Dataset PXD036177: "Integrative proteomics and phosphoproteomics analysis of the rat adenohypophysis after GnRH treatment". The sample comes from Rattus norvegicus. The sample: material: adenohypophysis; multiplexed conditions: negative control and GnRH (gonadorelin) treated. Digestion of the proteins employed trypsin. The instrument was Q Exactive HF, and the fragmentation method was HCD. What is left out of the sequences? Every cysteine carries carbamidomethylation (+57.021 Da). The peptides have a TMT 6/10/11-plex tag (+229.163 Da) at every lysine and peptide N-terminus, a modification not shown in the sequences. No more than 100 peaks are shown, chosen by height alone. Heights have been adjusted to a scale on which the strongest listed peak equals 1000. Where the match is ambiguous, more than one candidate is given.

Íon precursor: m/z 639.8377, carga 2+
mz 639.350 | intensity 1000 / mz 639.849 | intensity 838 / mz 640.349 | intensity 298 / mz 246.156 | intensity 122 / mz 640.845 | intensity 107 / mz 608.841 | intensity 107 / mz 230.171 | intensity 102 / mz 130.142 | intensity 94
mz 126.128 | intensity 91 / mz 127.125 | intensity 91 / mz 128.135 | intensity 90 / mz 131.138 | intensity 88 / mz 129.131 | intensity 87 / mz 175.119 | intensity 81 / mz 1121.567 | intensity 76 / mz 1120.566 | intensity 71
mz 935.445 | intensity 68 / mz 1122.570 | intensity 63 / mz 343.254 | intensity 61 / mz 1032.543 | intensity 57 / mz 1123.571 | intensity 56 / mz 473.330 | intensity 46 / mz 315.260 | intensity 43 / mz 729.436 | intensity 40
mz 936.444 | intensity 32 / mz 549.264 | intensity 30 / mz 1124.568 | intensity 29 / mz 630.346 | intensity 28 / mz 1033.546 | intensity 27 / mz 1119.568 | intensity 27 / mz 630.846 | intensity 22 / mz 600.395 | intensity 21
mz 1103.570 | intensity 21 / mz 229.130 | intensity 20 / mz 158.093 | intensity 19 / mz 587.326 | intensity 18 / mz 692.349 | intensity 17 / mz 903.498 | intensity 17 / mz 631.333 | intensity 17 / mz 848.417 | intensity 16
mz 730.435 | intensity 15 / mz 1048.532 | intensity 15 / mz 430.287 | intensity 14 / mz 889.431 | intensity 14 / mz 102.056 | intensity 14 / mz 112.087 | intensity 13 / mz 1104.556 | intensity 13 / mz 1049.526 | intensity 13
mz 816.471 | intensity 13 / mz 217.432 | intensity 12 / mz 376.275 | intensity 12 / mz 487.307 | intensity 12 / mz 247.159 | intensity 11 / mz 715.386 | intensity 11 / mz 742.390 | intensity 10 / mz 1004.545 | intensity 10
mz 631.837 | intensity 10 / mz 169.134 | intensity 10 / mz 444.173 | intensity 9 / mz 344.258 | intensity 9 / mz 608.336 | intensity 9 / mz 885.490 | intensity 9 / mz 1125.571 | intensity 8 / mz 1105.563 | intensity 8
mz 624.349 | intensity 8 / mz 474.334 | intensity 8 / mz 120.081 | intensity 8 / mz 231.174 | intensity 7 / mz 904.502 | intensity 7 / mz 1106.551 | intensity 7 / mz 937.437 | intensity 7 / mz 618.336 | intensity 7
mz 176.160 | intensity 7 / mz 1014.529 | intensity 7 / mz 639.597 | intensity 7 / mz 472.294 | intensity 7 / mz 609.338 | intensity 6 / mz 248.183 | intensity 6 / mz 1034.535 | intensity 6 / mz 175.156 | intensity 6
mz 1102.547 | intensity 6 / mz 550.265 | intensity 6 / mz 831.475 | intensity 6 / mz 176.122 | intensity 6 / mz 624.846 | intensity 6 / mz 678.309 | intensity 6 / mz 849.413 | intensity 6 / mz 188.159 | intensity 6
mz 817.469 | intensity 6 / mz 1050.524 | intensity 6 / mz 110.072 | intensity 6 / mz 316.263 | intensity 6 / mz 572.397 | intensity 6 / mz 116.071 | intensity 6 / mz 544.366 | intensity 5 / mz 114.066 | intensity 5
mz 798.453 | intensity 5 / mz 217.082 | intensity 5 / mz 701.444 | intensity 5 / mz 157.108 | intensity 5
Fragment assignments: 175.119 is y(1), 692.349 is y(5), 343.254 is b(1), 472.294 is b(2), 587.326 is b(3), 715.386 is b(4), 1104.556 is b(7), 157.108 is y(1)-18, 158.093 is y(1)-17, 315.260 is a(1), 102.056 is immonium E, 112.087 is immonium R-17, 120.081 is immonium F, 230.171 is tag ion, 126.128 is reporter ion, 127.125 is reporter ion, 128.135 is reporter ion, 129.131 is reporter ion, 130.142 is reporter ion, 131.138 is reporter ion, 176.122 is y(1) isotope, 231.174 is tag ion isotope, 316.263 is a(1) isotope, 344.258 is b(1) isotope, 1105.563 is b(7) isotope
Candidates:
1) LEDQFQNR, 0.98
Elemental formula: C52[13C]4H88N15[15N]O18
Theoretical neutral mass: 1277.6567 Da
Mass error: +3.2 ppm
Bonds covered: 5 of 7
Protein match: Receptor-type tyrosine-protein phosphatase N2 (Ptprn2, Q63475)
Taxon: Rattus norvegicus
Neutral mass: 1277.661 Da
Order not fixed by the main ion series: F5-N7